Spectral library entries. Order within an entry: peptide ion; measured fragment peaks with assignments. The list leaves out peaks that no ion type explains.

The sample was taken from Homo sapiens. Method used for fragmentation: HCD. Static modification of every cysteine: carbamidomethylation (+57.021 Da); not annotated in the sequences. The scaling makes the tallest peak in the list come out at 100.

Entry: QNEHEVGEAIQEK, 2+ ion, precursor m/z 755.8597
101.071 30 <a1>
102.055 15 <imm. E>
110.072 36 <imm. H>
129.102 66 <y1-H2O>
130.086 32 <y1-NH3>
147.113 44 <y1>
225.099 22 <b2-H2O>
226.082 12 <b2-NH3>
240.097 13 <internal QE-H2O>
243.108 13 <b2>
258.109 20 <internal QE>
258.145 35 <y2-H2O>
267.109 18 <internal EH>
276.155 27 <y2>
286.140 16 <internal EVG>
354.140 14 <b3-H2O>
357.174 5 <internal VGEA>
372.152 8 <b3>
386.203 32 <y3-H2O>
387.187 39 <y3-NH3>
396.150 8 <internal EHE>
404.214 28 <y3>
453.189 5 <b8-H2O^2>
488.709 13 <b9-H2O^2>
491.197 8 <b4-H2O>
492.185 29 <b4-NH3>
497.714 5 <b9^2>
509.207 5 <b4>
517.299 8 <y4>
570.289 19 <y10^2>
588.327 18 <y5>
620.234 15 <b5-H2O>
621.226 46 <b5-NH3>
638.250 12 <b5>
674.298 9 <b12-NH3^2>
719.306 9 <b6-H2O>
720.295 29 <b6-NH3>
737.326 11 <b6>
746.858 62 <precursor-H2O^2>
747.352 100 <precursor-NH3^2>
774.398 45 <y7>
777.315 5 <b7-NH3>
873.469 33 <y8>
905.368 4 <b8-H2O>
906.357 20 <b8-NH3>
923.382 4 <b8>
976.413 20 <b9-H2O>
977.401 35 <b9-NH3>
994.421 16 <b9>
1002.506 23 <y9>
1089.489 11 <b10-H2O>
1090.487 19 <b10-NH3>
1107.489 5 <b10>
1139.575 15 <y10>
1218.534 9 <b11-NH3>
Posterior probability: 99%

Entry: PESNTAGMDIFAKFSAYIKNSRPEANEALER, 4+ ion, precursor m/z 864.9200
120.081 29 <imm. F>
136.076 5 <imm. Y>
175.119 14 <y1>
199.107 39 <a2>
200.139 6 <internal AK>
217.082 4 <internal ES>
227.103 39 <b2>
296.124 4 <b3-H2O>
303.130 3 <internal SNT>
314.134 22 <b3>
428.177 6 <b4>
529.225 7 <b5>
582.247 4 <b6-H2O>
583.239 5 <b6-NH3>
600.259 6 <b6>
699.023 16 <y18^3>
757.390 14 <y13^2>
802.418 8 <y7>
813.936 12 <y14^2>
814.424 18 <y21^3>
852.115 20 <y22^3>
860.421 14 <precursor-H2O^4>
860.674 45 <precursor-NH3^4>
860.925 73 <precursor-NH3^4 13C>
895.459 15 <y15^2>
903.350 15 <b9>
930.981 21 <y16^2>
947.466 5 <b26^3>
953.158 41 <y25^3>
974.500 59 <y17^2>
976.824 15 <y26^3>
1010.499 19 <y27^3>
1016.447 5 <b10>
1028.500 13 <y9>
1048.036 67 <y18^2>
1077.537 100 <y29^3>
1112.078 28 <y19^2>
1120.543 17 <y30^3>
1120.882 46 <y30^3 13C>
1147.597 29 <y20^2>
1221.128 18 <y21^2>
1429.217 7 <y25^2>
Posterior probability: 90%

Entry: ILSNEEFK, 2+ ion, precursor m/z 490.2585
120.081 1 <imm. F>
129.103 3 <y1-H2O>
130.087 2 <y1-NH3>
147.113 3 <y1>
199.181 68 <a2>
202.083 2 <internal SN>
227.176 21 <b2>
276.171 1 <y2-H2O>
294.182 13 <y2>
314.208 1 <b3>
331.124 2 <internal SNE>
405.215 3 <y3-H2O>
423.227 2 <y3>
460.169 3 <internal SNEE>
481.255 3 <precursor-H2O^2>
534.256 1 <y4-H2O>
552.268 2 <y4>
666.310 5 <y5>
735.331 2 <y6-H2O>
736.322 2 <y6-NH3>
753.343 100 <y6>
848.419 5 <y7-H2O>
866.427 22 <y7>
Posterior probability: 99%

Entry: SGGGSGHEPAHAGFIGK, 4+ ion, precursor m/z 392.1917
102.055 6 <imm. E>
110.072 100 <imm. H>
117.066 37 <a2>
120.081 27 <imm. F>
127.050 6 <b2-H2O>
129.102 63 <y1-H2O>
130.086 37 <y1-NH3>
145.061 31 <b2>
147.113 39 <y1>
172.072 6 <internal GGG>
184.071 3 <b3-H2O>
186.124 18 <y2-H2O>
187.108 5 <y2-NH3>
202.082 3 <b3>
204.134 46 <y2>
276.134 8 <internal AGF>
317.218 11 <y3>
324.131 7 <internal GHE>
365.208 14 <y7^2>
388.536 3 <y11^3>
388.871 3 <y11^3 13C>
407.542 6 <y12^3>
436.554 3 <y13^3>
449.250 6 <y9^2>
455.559 5 <y14^3>
464.287 2 <y4>
474.569 8 <y15^3>
504.766 6 <y10-H2O^2>
505.255 7 <y10-NH3^2>
521.310 15 <y5>
581.281 7 <internal PAHAGF>
592.346 25 <y6>
729.404 7 <y7>
897.491 11 <y9>
Posterior probability: 99%

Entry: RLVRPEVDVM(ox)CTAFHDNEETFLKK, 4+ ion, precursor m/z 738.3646
120.081 26 <imm. F>
129.102 100 <y1-H2O>
130.085 6 <y1-NH3>
147.113 13 <y1>
257.196 6 <y2-H2O>
275.208 24 <y2>
388.290 10 <y3>
425.760 7 <b7^2>
441.197 6 <internal PEVD>
483.273 35 <b8^2>
532.808 13 <b9^2>
535.361 9 <y4>
630.815 11 <y10^2>
636.407 13 <y5>
648.313 31 <b16^3>
704.349 9 <y11^2>
722.369 6 <precursor-CH4SO^4>
722.617 7 <precursor-CH4SO^4 13C>
765.451 8 <y6>
790.393 14 <y13^2>
850.515 10 <b7>
861.401 5 <y21^3>
861.893 10 <y14-NH3^2>
870.404 24 <y14^2>
911.922 15 <y15-CH4SO^2>
943.923 20 <y15^2>
948.523 7 <b8-NH3>
965.540 80 <b8>
1008.533 12 <y8>
1064.609 18 <b9>
1123.562 18 <y9>
1199.543 6 <b20-H2O^2>
1260.621 12 <y10>
1407.690 9 <y11>
Posterior probability: 90%